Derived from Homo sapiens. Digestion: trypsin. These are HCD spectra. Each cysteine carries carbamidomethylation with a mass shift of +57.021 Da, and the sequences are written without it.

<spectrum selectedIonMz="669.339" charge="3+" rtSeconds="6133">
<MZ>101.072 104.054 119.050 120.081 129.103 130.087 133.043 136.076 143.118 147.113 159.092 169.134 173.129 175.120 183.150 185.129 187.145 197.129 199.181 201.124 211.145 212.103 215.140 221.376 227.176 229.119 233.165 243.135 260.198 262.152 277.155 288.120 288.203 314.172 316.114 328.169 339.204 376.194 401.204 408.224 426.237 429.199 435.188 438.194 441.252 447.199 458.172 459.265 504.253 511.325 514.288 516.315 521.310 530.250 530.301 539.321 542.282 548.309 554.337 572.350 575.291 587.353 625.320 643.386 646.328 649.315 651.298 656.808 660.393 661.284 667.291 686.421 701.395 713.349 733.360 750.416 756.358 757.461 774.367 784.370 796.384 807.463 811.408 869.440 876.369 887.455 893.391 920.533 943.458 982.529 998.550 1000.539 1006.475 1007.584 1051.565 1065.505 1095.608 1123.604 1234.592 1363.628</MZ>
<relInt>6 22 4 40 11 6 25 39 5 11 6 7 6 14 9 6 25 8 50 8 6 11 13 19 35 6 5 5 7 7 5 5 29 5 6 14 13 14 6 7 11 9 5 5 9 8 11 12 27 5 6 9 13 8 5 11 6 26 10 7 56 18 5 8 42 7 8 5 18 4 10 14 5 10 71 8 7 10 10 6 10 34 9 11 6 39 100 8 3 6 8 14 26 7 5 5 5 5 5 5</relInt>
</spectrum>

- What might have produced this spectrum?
  1) IIMTLAEDLLCSAAQNSR [almost certain]

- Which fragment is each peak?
  893.391  y8
733.360  y7
575.291  y5
199.181  a2
646.328  y6
887.455  b8
227.176  b2
504.253  y4
1006.475  y9
187.145  TL-CO internal
133.043  imm(C(cam))
104.054  imm(M)
376.194  y3
1000.539  b9
175.120  y1
215.140  TL internal
459.265  b4
869.440  b8-H2O
554.337  b5-H2O
441.252  b4-H2O
429.199  LAED internal
201.124  DL-CO internal
447.199  y8(2+)
197.129  TL-H2O internal
643.386  b6
572.350  b5
262.152  y2
982.529  b9-H2O
229.119  DL internal
101.072  imm(Q)
185.129  LA internal
876.369  y8-NH3
316.114  AED internal
1234.592  y11
1363.628  y12
1095.608  b10-H2O
438.194  y8-H2O(2+)
314.172  LAE internal

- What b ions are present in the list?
  b2, b4, b5, b6, b8 and b9.

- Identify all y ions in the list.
  y1, y2, y3, y4, y5, y6, y7, y8, y9, y11 and y12.